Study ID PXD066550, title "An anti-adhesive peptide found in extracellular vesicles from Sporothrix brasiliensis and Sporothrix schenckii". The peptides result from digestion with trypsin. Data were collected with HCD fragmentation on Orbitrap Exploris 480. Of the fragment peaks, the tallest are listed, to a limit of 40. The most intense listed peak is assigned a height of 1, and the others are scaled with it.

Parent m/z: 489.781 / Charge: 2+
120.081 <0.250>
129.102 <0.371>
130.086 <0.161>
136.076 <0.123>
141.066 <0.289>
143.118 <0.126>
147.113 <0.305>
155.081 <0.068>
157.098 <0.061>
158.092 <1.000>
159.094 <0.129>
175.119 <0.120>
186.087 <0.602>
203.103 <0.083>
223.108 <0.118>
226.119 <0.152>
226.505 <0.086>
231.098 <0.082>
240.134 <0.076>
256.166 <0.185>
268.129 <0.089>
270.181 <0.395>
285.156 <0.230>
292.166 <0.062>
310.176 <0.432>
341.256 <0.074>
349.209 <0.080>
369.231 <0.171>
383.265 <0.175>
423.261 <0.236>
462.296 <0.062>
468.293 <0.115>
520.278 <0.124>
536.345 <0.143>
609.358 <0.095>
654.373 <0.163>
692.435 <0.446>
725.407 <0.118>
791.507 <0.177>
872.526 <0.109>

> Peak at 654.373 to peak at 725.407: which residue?
gap=71.034; residue=alanine (A); residue mass=71.037

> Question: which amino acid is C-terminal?
Arginine, symbol R.

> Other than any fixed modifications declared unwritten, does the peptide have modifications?
Modifications to report: none.

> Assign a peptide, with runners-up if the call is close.
VGPAWVPPR (0.99)

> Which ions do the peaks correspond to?
175.119: y1; 369.231: y3; 468.293: y4; 654.373: y5; 725.407: y6; 157.098: b2; 158.092: y1-NH3; 129.102: a2; 226.119: internal GPA; 159.094: imm(W)
Likely co-fragmented peptide: NAVGVIIYK (2+, m/z 488.80): 147.113: y1; 186.087: b2; 285.156: b3; 310.176: y2; 423.261: y3; 536.345: y4; 692.435: y6; 791.507: y7